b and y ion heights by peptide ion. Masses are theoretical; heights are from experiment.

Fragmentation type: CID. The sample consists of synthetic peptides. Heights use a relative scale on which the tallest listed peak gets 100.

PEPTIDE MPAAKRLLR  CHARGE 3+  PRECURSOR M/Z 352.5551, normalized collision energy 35
175.119 1 [y1]
201.147 1 [y3++]
229.101 1 [b2]
250.138 1 [b5++]
279.198 1 [y4++]
288.203 1 [y2]
300.138 1 [b3]
328.189 1 [b6++]
343.245 1 [y5++]
371.175 1 [b4]
378.764 2 [y6++]
384.731 1 [b7++]
401.287 1 [y3]
414.282 15 [y7++]
441.273 1 [b8++]
462.809 100 [y8++]
499.270 1 [b5]
557.388 1 [y4]
655.371 1 [b6]
685.483 1 [y5]
768.455 1 [b7]

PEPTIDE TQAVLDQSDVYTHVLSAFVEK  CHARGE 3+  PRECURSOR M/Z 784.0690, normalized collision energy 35
230.114 6 [b2]
276.155 1 [y2]
297.168 1 [y5++]
301.151 9 [b3]
375.224 1 [y3]
397.226 1 [y7++]
400.219 6 [b4]
446.761 1 [y8++]
513.303 4 [b5]
515.290 2 [y9++]
522.292 1 [y4]
565.814 2 [y10++]
593.329 1 [y5]
628.330 2 [b6]
647.346 4 [y11++]
680.361 3 [y6]
696.880 3 [y12++]
729.847 1 [b13++]
754.393 3 [y13++]
756.389 6 [b7]
793.445 2 [y7]
797.909 5 [y14++]
835.923 2 [b15++]
843.421 1 [b8]
861.938 10 [y15++]
879.439 2 [b16++]
892.514 4 [y8]
914.957 1 [b17++]
919.452 41 [y16++]
958.448 1 [b9]
975.994 76 [y17++]
1025.528 42 [y18++]
1029.573 2 [y9]
1038.026 1 [b19++]
1057.516 1 [b10]
1061.047 100 [y19++]
1102.547 1 [b20++]
1130.620 1 [y10]
1220.579 1 [b11]
1293.684 1 [y11]
1321.627 1 [b12]
1392.752 1 [y12]
1458.686 1 [b13]

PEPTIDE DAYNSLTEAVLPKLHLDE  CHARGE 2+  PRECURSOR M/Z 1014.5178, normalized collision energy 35
350.135 1 [b3]
376.171 1 [y3]
464.178 1 [b4]
513.230 6 [y4]
532.311 2 [y9++]
551.210 3 [b5]
626.314 5 [y5]
632.351 1 [y11++]
664.294 3 [b6]
739.417 4 [y13++]
754.409 20 [y6]
758.406 1 [b14++]
765.341 4 [b7]
826.936 21 [b15++]
839.954 9 [y15++]
851.462 100 [y7]
883.478 63 [b16++]
894.384 6 [b8]
921.486 12 [y16++]
940.991 17 [b17++]
957.004 8 [y17++]
964.546 55 [y8]
965.421 50 [b9]
1063.615 16 [y9]
1064.490 26 [b10]
1134.652 14 [y10]
1177.573 15 [b11]
1263.694 8 [y11]
1274.626 1 [b12]
1364.742 11 [y12]
1477.826 3 [y13]
1515.805 5 [b14]
1564.858 1 [y14]
1652.864 1 [b15]
1678.901 1 [y15]

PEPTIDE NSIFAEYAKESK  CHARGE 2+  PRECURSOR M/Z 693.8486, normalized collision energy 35
202.082 2 [b2]
234.145 13 [y2]
315.166 30 [b3]
363.187 7 [y3]
363.195 7 [y6++]
427.716 1 [y7++]
462.235 5 [b4]
463.235 3 [y8++]
491.282 9 [y4]
533.272 2 [b5]
536.769 13 [y9++]
562.320 11 [y5]
577.280 1 [b10++]
593.311 43 [y10++]
620.796 1 [b11++]
636.827 17 [y11++]
662.314 4 [b6]
725.383 24 [y6]
825.378 3 [b7]
854.425 28 [y7]
896.415 4 [b8]
925.463 57 [y8]
1024.510 3 [b9]
1072.531 100 [y9]
1153.552 29 [b10]
1185.615 9 [y10]
1240.584 7 [b11]
1272.647 1 [y11]

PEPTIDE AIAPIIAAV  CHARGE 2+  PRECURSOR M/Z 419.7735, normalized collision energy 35
118.086 1 [y1]
185.128 11 [b2]
189.123 15 [y2]
256.166 9 [b3]
260.160 34 [y3]
353.218 2 [b4]
373.245 17 [y4]
466.302 26 [b5]
486.329 3 [y5]
579.386 95 [b6]
583.381 14 [y6]
650.424 42 [b7]
654.419 19 [y7]
721.461 100 [b8]
767.503 1 [y8]

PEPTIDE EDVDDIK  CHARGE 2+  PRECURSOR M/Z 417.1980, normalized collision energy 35
147.113 19 [y1]
245.077 2 [b2]
260.197 43 [y2]
295.163 15 [y5++]
344.145 1 [b3]
352.677 1 [y6++]
375.224 51 [y3]
459.172 1 [b4]
490.251 100 [y4]
574.199 11 [b5]
589.319 18 [y5]
687.283 1 [b6]
704.346 1 [y6]

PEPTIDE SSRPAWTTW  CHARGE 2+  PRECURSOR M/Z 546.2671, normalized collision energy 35
175.071 1 [b2]
205.097 39 [y1]
250.135 1 [b5++]
306.145 29 [y2]
331.172 23 [b3]
343.174 1 [b6++]
393.698 1 [b7++]
407.193 36 [y3]
428.225 1 [b4]
444.222 18 [b8++]
459.235 3 [y7++]
499.262 12 [b5]
502.751 4 [y8++]
593.272 7 [y4]
664.309 1 [y5]
685.342 84 [b6]
761.362 26 [y6]
786.389 41 [b7]
887.437 100 [b8]
917.463 2 [y7]
1004.495 1 [y8]

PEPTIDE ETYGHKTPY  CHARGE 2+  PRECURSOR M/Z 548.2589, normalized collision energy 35
182.081 2 [y1]
231.098 2 [b2]
254.642 1 [y4++]
279.134 100 [y2]
294.624 1 [b5++]
323.171 5 [y5++]
351.682 5 [y6++]
358.672 3 [b6++]
380.182 12 [y3]
394.161 1 [b3]
409.196 1 [b7++]
433.214 27 [y7++]
451.182 1 [b4]
457.722 14 [b8++]
483.738 14 [y8++]
508.277 21 [y4]
588.241 8 [b5]
645.336 8 [y5]
702.357 10 [y6]
716.336 17 [b6]
817.384 38 [b7]
865.420 7 [y7]
914.437 2 [b8]
966.468 1 [y8]

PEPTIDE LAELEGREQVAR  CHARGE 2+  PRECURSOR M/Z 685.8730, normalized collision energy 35
246.156 5 [y2]
314.171 14 [b3]
345.224 6 [y3]
379.717 2 [y6++]
385.214 1 [b7++]
408.228 62 [y7++]
427.255 7 [b4]
449.735 3 [b8++]
472.749 4 [y8++]
473.283 36 [y4]
513.764 7 [b9++]
529.291 100 [y9++]
556.298 5 [b5]
563.299 7 [b10++]
593.812 15 [y10++]
602.326 21 [y5]
613.319 3 [b6]
629.331 12 [y11++]
758.427 1 [y6]
769.420 11 [b7]
815.448 9 [y7]
898.463 30 [b8]
944.491 3 [y8]
1026.521 12 [b9]
1057.575 1 [y9]
1125.590 21 [b10]
1186.617 1 [y10]
1196.627 54 [b11]

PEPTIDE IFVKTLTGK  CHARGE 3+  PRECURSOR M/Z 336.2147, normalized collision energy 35
102.571 1 [y2++]
147.113 1 [y1]
153.095 1 [y3++]
204.134 1 [y2]
209.637 1 [y4++]
244.665 1 [b4++]
260.160 2 [y5++]
261.160 20 [b2]
295.189 1 [b5++]
305.182 4 [y3]
324.208 7 [y6++]
351.731 1 [b6++]
360.228 1 [b3]
373.742 100 [y7++]
402.255 1 [b7++]
418.266 1 [y4]
430.766 1 [b8++]
447.276 99 [y8++]
488.323 1 [b4]
519.314 5 [y5]
589.371 1 [b5]
647.409 2 [y6]
702.455 1 [b6]
746.477 1 [y7]
803.503 1 [b7]

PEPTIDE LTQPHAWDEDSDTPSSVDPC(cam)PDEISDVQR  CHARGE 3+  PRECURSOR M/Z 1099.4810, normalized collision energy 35
343.198 1 [b3]
359.198 1 [y6++]
402.246 4 [y3]
440.250 1 [b4]
475.230 1 [b8++]
517.273 4 [y4]
529.759 1 [y9++]
577.309 2 [b5]
604.305 15 [y5]
609.775 3 [y10++]
640.781 1 [b11++]
648.346 2 [b6]
698.294 1 [b12++]
715.814 20 [y12++]
717.389 14 [y6]
748.818 4 [b13++]
808.865 5 [y14++]
834.426 4 [b7]
840.860 4 [b15++]
846.432 10 [y7]
852.381 2 [y15++]
884.376 6 [b16++]
900.907 58 [y16++]
933.911 26 [b17++]
949.453 6 [b8]
951.431 15 [y17++]
961.458 3 [y8]
991.424 80 [b18++]
1008.944 1 [y18++]
1039.951 2 [b19++]
1058.511 64 [y9]
1078.495 3 [b9]
1119.966 10 [b20++]
1168.492 2 [b21++]
1174.495 2 [y21++]
1193.522 8 [b10]
1218.542 9 [y10]
1280.554 3 [b11]
1290.527 11 [b23++]
1315.595 100 [y11]
1325.048 3 [y23++]
1360.567 2 [y24++]
1395.581 14 [b12]
1429.096 1 [y25++]
1430.622 74 [y12]
1448.099 2 [b26++]
1496.629 39 [b13]
1497.633 26 [b27++]
1529.690 7 [y13]
1541.652 1 [y27++]
1616.722 4 [y14]
1680.714 5 [b15]
1703.754 1 [y15]
1767.746 2 [b16]
1800.807 3 [y16]
1866.814 9 [b17]
1981.841 21 [b18]